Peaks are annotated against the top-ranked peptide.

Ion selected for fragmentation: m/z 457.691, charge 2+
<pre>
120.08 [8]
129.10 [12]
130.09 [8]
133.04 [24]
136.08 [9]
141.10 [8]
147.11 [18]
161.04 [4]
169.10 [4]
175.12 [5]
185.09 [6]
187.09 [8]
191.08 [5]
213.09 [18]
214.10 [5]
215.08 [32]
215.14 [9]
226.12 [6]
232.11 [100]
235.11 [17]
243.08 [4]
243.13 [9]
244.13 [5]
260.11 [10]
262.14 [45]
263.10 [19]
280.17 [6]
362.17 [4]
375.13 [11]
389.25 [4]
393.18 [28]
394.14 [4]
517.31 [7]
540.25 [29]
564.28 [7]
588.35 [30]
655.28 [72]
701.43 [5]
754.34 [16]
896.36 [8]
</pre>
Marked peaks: 147.11 y1 +K, 262.14 y2 +D, 393.18 y3 +M, 540.25 y4 +F, 655.28 y5 +D, 754.34 y6 +V, 260.11 b2 +C[Carbamidomethyl]V, 375.13 b3 +D, 129.10 y1-18, 130.09 y1-17, 244.13 y2-18, 133.04 a1, 232.11 a2, 235.11 DF-28 internal, 263.10 DF internal, 362.17 VDF internal, 394.14 DFM internal, 120.08 Imm-F
Candidates:
- C[Carbamidomethyl]VDFMDK, probability 99%
Modified residues: carbamidomethylation on C1 | Formula: C38H59N9O13S2 | Explained intensity: 68% | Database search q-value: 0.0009 | From protein: Uncharacterized protein LOC113494674 (LOC113494674, A0A7E5VKN5) | Protein positions: 505-511

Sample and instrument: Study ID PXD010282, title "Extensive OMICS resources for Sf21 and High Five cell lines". The study's record names Spodoptera frugiperda and Trichoplusia ni. Sample conditions: strain: High Five; material: cells; extract: tryptic peptides, high pH reversed-phase prefractionated; method: MaxQuant Andromeda peak list, HCD FTMS. Cleaved with trypsin. Note that fragments of known charge are reported as if singly charged.